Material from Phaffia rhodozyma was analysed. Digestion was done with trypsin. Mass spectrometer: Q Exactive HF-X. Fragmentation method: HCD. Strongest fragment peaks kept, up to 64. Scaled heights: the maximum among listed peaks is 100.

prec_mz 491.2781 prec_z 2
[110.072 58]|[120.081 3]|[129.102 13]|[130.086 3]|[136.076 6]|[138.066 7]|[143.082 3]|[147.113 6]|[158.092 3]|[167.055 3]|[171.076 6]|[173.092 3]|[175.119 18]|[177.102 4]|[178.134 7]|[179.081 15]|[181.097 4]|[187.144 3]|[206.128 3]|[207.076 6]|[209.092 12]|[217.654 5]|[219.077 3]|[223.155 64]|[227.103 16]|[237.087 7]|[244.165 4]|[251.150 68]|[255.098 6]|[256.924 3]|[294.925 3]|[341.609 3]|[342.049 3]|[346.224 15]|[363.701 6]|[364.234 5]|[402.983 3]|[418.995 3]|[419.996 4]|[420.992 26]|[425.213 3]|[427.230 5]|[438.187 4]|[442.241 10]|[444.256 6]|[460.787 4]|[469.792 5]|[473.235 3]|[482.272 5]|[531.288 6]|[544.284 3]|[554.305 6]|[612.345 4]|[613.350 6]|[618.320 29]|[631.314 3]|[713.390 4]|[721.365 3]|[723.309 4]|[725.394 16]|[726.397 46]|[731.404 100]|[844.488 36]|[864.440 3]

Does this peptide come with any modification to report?
No modifications to list.

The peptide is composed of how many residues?
Its length is 9 residues.

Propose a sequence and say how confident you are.
HLLSSPATR (99%)

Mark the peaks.
110.072 imm(H) | 158.092 y1-NH3+ | 173.092 internal AT | 175.119 y1+ | 223.155 a2+ | 251.150 b2+ | 346.224 b3-H2O+ | 364.234 b3+ | 427.230 y4-NH3+ | 444.256 y4+ | 482.272 prec-H2O++ | 531.288 y5+ | 618.320 y6+ | 713.390 y7-H2O+ | 731.404 y7+ | 844.488 y8+

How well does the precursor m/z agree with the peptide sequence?
Using the theoretical m/z of 491.2774, one obtains an error of +1.3 ppm.